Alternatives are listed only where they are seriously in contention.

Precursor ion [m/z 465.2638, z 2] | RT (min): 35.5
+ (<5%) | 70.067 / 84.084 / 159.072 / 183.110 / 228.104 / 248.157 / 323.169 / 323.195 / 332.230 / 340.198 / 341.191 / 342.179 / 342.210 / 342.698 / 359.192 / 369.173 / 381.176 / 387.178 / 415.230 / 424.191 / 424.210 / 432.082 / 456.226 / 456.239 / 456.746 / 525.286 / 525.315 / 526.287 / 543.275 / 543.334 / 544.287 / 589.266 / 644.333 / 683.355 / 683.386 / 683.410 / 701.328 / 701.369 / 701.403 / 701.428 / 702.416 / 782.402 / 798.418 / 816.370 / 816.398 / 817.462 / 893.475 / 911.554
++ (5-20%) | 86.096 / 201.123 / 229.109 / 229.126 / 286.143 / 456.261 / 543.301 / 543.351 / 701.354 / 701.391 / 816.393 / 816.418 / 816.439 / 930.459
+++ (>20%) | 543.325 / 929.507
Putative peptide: LDGTPNKGK
Chance of being right: 99%
Monoisotopic mass: 928.4978 Da
Precursor mass error: +16.4 ppm
Matched intensity: 60%
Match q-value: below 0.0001
Fragment ions: parent = 929.507; y5 = 543.325; imm. L/I = 86.096; y7 = 701.391; y8 = 816.418; parent-H2O++ = 456.261; b3 = 286.143; b2 = 229.126; a2 = 201.123; imm. P = 70.067; int. PNK = 340.198; parent-NH3++ = 456.746; y3 = 332.230; b4-H2O = 369.173; b4 = 387.178; y5-NH3 = 526.287; y8-H2O = 798.418; y7-H2O = 683.386; a4 = 359.192; y7-NH3++ = 342.698; imm. K-NH3 = 84.084

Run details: Conditions of this sample: organism: Lactobacillus reuteri; strain: ATCC 23272; material: cell pellet; time: 60 h growth; medium: MRS broth, anaerobic. The digesting enzyme was trypsin. Instrument for these spectra: TripleTOF 5600.